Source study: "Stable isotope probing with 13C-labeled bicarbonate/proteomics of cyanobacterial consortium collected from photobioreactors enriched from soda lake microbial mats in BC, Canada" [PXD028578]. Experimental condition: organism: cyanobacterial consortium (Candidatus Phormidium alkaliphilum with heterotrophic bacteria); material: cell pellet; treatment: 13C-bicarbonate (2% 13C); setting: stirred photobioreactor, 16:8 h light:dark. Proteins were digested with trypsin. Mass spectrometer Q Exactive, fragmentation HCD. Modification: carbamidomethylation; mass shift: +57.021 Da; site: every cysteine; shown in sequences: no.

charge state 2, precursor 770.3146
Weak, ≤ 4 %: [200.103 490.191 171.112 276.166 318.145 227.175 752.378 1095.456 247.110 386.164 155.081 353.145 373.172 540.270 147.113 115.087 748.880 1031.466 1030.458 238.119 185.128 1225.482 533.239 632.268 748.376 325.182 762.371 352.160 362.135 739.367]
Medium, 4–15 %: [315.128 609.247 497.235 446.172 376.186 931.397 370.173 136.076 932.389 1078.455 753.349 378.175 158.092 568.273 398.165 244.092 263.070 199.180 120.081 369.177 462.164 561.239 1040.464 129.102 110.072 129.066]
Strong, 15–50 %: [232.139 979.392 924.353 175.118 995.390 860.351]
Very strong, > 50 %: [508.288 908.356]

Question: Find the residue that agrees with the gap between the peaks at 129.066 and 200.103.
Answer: The gap is 71.037, which matches alanine (A), residue mass 71.037.

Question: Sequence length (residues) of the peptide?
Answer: Number of residues: 15.

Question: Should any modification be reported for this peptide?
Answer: Modified: yes (oxidation on M5).

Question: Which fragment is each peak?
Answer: {"y1+ +R": 175.118, "y2+ +G": 232.139, "y5+ +MMD": 609.247, "y8+ +PSD": 908.356, "y9+ +A": 979.392, "y10+ +V": 1078.455, "b2+ +AG": 129.066, "b3+ +A": 200.103, "b4+ +D": 315.128, "b5+ +M(ox)": 462.164, "b7+ +VA": 632.268, "y1-NH3+": 158.092, "y8-NH3++": 446.172, "b5-CH4SO+": 398.165, "b6-CH4SO+": 497.235, "b7-CH4SO+": 568.273, "int GAD": 244.092, "int M(ox)VA": 318.145, "int DM(ox)V": 362.135}

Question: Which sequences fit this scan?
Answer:
- AGADM(ox)VAPSDMMDGR (confidence 99%)